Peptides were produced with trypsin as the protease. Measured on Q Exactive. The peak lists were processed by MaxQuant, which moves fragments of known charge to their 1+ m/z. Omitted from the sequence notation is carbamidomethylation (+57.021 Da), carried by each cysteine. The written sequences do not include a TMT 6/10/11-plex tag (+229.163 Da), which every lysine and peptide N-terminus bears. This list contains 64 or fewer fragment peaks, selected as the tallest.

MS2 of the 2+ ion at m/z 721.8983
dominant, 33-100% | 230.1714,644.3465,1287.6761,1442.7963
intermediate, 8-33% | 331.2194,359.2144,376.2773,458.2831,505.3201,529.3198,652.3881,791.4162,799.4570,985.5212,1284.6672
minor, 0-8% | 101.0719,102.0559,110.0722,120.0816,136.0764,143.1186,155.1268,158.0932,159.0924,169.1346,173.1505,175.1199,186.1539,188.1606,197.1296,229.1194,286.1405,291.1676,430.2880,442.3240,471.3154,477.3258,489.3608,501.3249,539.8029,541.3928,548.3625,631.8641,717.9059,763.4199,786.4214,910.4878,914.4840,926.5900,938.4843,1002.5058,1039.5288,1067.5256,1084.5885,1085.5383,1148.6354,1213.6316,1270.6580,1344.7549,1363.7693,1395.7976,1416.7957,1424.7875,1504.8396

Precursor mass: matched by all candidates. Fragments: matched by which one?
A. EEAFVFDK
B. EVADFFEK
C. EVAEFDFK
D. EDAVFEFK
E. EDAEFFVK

B.

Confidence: very strong, 99%
Assignments:
1442.80	p
230.17	cleaved tag
644.35	b4
359.21	b1
376.28	y1
799.46	y4
331.22	a1
458.28	b2
985.52	y6
791.42	b5
505.32	y2
529.32	b3
652.39	y3
1067.53	b7
914.48	y5
938.48	b6
120.08	F immonium
430.29	a2
1084.59	y7
910.49	a6
763.42	a5
501.32	a3
102.06	E immonium
286.14	int VAD
1039.53	a7